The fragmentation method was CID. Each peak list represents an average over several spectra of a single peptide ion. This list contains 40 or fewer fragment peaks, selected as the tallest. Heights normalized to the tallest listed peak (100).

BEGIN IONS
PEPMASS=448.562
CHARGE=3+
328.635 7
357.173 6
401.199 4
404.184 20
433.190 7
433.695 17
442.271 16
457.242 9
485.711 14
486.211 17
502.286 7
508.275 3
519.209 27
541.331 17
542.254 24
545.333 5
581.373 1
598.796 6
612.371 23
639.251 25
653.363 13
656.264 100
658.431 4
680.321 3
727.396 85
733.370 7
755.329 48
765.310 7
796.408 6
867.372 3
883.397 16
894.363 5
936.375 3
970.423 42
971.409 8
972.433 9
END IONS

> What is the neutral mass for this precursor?
1342.664 Da, which is the difference m/z − 1.00728 multiplied by 3.

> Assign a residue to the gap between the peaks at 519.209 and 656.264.
Gap of 137.055 observed, consistent with residue mass 137.059 for histidine (H).

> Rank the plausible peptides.
FIISQVHDNDR (very strong)

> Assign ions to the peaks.
656.264 = y5; 755.329 = y6; 970.423 = y8; 519.209 = y4; 542.254 = y9^2; 404.184 = y3; 486.211 = y8^2+i; 883.397 = y7; 485.711 = y8^2; 433.190 = y7-H2O^2; 328.635 = y5^2; 598.796 = y10^2